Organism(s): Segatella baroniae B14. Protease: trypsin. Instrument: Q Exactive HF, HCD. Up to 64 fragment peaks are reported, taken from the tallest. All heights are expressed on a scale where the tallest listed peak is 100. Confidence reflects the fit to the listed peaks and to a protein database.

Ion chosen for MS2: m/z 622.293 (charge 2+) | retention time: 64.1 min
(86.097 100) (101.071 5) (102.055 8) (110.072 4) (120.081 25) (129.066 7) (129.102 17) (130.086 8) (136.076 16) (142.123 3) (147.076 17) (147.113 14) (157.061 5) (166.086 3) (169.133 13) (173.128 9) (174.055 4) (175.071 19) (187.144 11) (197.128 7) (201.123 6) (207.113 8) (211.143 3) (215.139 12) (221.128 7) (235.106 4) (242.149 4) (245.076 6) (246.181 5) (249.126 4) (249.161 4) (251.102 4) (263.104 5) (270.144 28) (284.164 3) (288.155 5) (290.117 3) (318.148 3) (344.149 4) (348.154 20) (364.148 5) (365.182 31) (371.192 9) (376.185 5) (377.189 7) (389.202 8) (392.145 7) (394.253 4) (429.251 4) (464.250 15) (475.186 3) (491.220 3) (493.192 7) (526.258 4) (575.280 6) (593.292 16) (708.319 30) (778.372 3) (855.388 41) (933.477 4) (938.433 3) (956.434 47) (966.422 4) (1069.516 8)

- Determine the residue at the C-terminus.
  Lysine (K)

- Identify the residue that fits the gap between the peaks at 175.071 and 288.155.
  For a gap of 113.084, the match is leucine or isoleucine (L/I), with residue mass 113.084.

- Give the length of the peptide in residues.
  Its length is 10 residues.

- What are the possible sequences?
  {"SSLTFDEVW(+31.99)K": 0.90}

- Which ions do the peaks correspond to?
  imm L/I 86.097, imm E 102.055, imm F 120.081, y1-18 129.102, y1-17 130.086, a2 147.076, y1 147.113, b2-18 157.061, internal SL-28 173.128, b2 175.071, internal LT-28 187.144, internal LT-18 197.128, internal SL 201.123, internal LT 215.139, internal TF-28 221.128, internal FD-28 235.106, internal DE 245.076, internal TF 249.126, internal FD 263.104, b3-18 270.144, b3 288.155, y2-17 348.154, internal TFD 364.148, y2 365.182, b4-18 371.192, b4 389.202, internal FDE 392.145, y3 464.250, internal TFDE 493.192, y8-18^2 526.258, y4-18 575.280, y4 593.292, y5 708.319, y6 855.388, y7 956.434, y8 1069.516

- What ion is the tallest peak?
  Identity of m/z 86.097: imm L/I - the immonium ion of leucine or isoleucine.

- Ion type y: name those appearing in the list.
  y1, y2, y3, y4, y5, y6, y7 and y8.

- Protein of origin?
  Putative lipoprotein (PBR_0364, D8DY15), residues 462 to 471.